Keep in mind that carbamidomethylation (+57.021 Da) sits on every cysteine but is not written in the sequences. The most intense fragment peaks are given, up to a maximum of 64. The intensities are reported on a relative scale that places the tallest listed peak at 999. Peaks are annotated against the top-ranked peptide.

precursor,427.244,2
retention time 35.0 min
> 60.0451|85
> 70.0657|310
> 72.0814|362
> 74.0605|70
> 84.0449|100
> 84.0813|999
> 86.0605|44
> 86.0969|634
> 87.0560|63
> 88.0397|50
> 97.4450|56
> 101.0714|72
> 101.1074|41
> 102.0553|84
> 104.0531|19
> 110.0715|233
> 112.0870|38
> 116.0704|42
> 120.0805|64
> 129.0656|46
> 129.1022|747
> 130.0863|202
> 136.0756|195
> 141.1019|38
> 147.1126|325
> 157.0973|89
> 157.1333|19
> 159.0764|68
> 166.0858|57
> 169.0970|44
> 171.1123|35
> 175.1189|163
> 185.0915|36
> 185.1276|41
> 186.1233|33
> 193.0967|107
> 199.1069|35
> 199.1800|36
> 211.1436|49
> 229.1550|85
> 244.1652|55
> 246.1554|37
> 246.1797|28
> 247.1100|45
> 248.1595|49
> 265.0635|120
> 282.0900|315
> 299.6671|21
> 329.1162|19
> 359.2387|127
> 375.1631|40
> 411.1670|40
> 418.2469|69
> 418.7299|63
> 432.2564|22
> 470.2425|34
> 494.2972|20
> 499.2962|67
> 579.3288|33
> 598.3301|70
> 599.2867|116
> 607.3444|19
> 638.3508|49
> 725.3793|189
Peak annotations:
y(1)	147.1126
y(2)	246.1797
y(6)	638.3508
y(7)	725.3793
y(1)-H2O	129.1022
y(1)-NH3	130.0863
y(2)-NH3	229.1550
b(2)-NH3	199.1069
a(1)	101.1074
p-NH3++	418.7299
immonium S	60.0451
immonium V	72.0814
immonium K-NH3	84.0813
immonium F	120.0805
Candidate: KSASFSVK (prob. 95%)
Mods: none; Elemental formula: C38H64N10O12; Explained intensity: 44%; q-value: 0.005; Neutral mass: 852.473 Da; Order not shown by the fragments: A3-S6

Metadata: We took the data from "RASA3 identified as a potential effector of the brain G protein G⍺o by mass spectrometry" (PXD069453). organism=Mus musculus. The digesting enzyme was trypsin. Acquired on Q Exactive Plus with HCD.